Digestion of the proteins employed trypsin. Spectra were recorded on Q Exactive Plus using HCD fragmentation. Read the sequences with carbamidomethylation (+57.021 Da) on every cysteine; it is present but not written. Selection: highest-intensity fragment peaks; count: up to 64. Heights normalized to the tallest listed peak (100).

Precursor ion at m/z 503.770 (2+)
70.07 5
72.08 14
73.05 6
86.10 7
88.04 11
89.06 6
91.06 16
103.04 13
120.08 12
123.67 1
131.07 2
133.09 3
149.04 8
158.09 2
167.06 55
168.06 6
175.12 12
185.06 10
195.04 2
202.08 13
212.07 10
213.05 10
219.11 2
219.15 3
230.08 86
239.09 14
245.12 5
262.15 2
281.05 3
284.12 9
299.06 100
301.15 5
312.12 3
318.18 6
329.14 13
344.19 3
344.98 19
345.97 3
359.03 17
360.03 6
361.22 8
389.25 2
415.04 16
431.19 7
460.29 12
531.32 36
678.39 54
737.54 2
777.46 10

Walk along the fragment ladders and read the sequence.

The precursor is at m/z 503.770, its charge is 2+, and its neutral mass is 1005.525 Da.

y series, read from the C-terminus, beginning at water plus a proton (19.018):
y1 175.12: +156.10 = R
y2 262.15: +87.03 = S
y3 361.22: +99.07 = V
y4 460.29: +99.07 = V
y5 531.32: +71.03 = A
y6 678.39: +147.07 = F
y7 777.46: +99.07 = V
The whole peptide (MH+) lies 229.07 above the last y ion, matching tentatively D + N, order unknown

Reading the b ions from the N-terminus, with a proton (1.007) as the start:
b2 230.08: +229.07 = tentatively D + N, order unknown
b3 329.14: +99.06 = V

Putting the steps together: {229.07}VFAVVSR. This is not a full sequence.

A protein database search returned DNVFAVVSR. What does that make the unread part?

- DN: calculated 229.070, observed 229.07
Whole peptide: calculated 1005.524 Da, measured 1005.525.

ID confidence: 0.99
Fragment assignments:
72.08: Imm-V
88.04: a1+
120.08: Imm-F
158.09: y1-NH3+
175.12: y1+
202.08: a2+
212.07: b2-H2O+
213.05: b2-NH3+
219.11: int. FA
230.08: b2+
245.12: y2-NH3+
262.15: y2+
301.15: a3+
312.12: b3-NH3+
318.18: int. VFA
329.14: b3+
344.19: y3-NH3+
361.22: y3+
460.29: y4+
531.32: y5+
678.39: y6+
777.46: y7+